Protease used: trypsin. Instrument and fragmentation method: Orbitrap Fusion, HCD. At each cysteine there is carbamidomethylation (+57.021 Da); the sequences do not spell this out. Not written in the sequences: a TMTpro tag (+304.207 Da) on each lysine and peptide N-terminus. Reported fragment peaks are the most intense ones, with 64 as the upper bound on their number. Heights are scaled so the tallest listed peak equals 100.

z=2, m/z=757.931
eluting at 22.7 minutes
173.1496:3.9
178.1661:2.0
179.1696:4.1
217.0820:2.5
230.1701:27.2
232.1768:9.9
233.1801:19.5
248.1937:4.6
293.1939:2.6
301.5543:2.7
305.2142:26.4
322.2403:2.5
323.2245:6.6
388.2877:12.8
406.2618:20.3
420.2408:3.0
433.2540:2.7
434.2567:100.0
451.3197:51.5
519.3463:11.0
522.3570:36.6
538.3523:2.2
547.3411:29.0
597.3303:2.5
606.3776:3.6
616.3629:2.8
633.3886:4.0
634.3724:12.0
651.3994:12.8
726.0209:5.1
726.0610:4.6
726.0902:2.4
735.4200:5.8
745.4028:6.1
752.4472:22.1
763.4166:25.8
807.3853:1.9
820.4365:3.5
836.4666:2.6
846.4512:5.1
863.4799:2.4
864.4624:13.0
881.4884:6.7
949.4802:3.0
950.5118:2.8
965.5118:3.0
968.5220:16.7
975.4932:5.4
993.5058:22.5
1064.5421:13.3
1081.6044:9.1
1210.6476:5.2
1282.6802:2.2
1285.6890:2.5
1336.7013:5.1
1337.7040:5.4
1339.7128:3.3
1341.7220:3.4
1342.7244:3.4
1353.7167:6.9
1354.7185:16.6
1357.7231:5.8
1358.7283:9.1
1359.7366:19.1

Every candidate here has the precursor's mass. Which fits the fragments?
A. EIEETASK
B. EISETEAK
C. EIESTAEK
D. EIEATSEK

EISETEAK (B).

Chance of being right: 99%
Peak assignments:
- 451.3197: y1
- 522.3570: y2
- 651.3994: y3
- 752.4472: y4
- 881.4884: y5
- 968.5220: y6
- 1081.6044: y7
- 434.2567: b1
- 547.3411: b2
- 634.3724: b3
- 763.4166: b4
- 864.4624: b5
- 993.5058: b6
- 1064.5421: b7
- 633.3886: y3-H2O
- 735.4200: y4-NH3
- 863.4799: y5-H2O
- 950.5118: y6-H2O
- 616.3629: b3-H2O
- 745.4028: b4-H2O
- 846.4512: b5-H2O
- 975.4932: b6-H2O
- 406.2618: a1
- 519.3463: a2
- 606.3776: a3
- 836.4666: a5
- 965.5118: a6
- 217.0820: internal-SE
- 305.2142: tag ion